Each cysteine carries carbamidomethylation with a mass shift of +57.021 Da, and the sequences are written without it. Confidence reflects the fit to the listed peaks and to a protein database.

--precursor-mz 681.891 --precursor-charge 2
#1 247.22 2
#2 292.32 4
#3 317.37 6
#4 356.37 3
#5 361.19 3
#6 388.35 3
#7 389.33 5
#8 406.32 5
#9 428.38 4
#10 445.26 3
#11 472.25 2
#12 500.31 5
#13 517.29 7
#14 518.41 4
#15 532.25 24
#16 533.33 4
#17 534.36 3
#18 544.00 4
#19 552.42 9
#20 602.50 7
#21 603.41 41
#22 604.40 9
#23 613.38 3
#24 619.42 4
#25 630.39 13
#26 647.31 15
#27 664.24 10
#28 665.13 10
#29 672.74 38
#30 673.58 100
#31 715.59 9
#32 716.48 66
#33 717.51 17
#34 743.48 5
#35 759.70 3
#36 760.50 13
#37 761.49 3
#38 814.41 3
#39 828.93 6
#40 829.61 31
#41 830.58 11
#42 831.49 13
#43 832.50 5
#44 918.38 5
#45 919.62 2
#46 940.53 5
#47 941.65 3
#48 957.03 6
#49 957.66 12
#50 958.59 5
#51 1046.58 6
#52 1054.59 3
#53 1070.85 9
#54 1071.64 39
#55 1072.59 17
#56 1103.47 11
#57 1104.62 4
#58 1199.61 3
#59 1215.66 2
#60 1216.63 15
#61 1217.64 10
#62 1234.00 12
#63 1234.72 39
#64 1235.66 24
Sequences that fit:
1. KYNQILASQGLK | near certain
Formula: C61H103N17O18 | Theoretical neutral mass: 1361.7667 Da | Bonds covered: 11 of 11 | Source protein: Phycobiliprotein ApcE (apcE, O68973) | Neutral mass: 1361.767 Da | Residues the ladder does not order: none
Fragment annotation:
317.37: y_3
445.26: y_4
532.25: y_5
603.41: y_6
716.48: y_7
829.61: y_8
957.66: y_9
1071.64: y_10
1234.72: y_11
292.32: b_2
406.32: b_3
647.31: b_5
760.50: b_6
831.49: b_7
918.38: b_8
1046.58: b_9
1103.47: b_10
552.42: b_10^2
1216.63: b_11
428.38: y_4-17
940.53: y_9-17
1054.59: y_10-17
388.35: b_3-18
389.33: b_3-17
517.29: b_4-17
630.39: b_5-17
743.48: b_6-17
814.41: b_7-17
1199.61: b_11-17
619.42: a_5
672.74: precursor-18^2
533.33: y_5 M+1
604.40: y_6 M+1
717.51: y_7 M+1
761.49: b_6 M+1
830.58: y_8 M+1
832.50: b_7 M+1
941.65: y_9-17 M+1
958.59: y_9 M+1
1072.59: y_10 M+1
1104.62: b_10 M+1
1217.64: b_11 M+1
1235.66: y_11 M+1

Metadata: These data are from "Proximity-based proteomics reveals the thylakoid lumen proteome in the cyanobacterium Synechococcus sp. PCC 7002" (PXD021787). The study covers Synechococcus sp. and Picosynechococcus sp. PCC 7002. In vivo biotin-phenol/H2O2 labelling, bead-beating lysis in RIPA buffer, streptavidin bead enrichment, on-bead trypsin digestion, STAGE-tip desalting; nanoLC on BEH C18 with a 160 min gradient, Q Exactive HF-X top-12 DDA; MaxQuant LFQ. Sample conditions: strain: PCC 7002; material: cells; medium: A+ medium, 37 °C, continuous light; treatment: biotin-phenol 2.5 mM 30 min then H2O2 10 mM 1 min (APEX2 labelling); extract: streptavidin enrichment of biotinylated proteins, on-bead trypsin digest. Proteins were cut into peptides with trypsin. Acquisition was done on Q Exactive HF-X. The fragment scans are low resolution (about ±0.5 m/z).